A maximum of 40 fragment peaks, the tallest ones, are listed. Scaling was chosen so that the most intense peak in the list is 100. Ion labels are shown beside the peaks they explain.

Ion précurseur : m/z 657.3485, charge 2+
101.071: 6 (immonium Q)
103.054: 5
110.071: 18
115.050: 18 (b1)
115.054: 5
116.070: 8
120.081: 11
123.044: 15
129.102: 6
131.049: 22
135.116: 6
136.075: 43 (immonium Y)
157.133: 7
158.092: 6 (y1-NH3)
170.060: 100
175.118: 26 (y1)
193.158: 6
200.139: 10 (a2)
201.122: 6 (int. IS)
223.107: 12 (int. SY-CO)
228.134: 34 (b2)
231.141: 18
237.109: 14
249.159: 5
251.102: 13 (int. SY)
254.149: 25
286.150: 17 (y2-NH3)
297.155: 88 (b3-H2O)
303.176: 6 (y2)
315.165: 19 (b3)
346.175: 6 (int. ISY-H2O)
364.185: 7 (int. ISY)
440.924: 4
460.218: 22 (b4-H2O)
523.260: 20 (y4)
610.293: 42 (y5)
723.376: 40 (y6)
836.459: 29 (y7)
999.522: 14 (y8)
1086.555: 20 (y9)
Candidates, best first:
1. [Carbamyl]-AISYLISGYQR [good]
Modifications: carbamylation on the N-terminus; Chemical formula: C59H92N16O18; Precursor mass error: +3.7 ppm; Bond coverage: 9 of 10; Measured neutral mass: 1312.682 Da; Residues the ladder does not order: G8-Y9

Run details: Source organism: Rattus norvegicus. The study defines the protein composition of scent marks deposited by female rats and compares it with voided urine and clitoral gland extracts to identify the tissue origin of scent proteins. Samples come from Brown Norway and Wistar Han laboratory females and from wild-caught females, and were analysed by label-free quantitative proteomics. Proteins were digested with trypsin.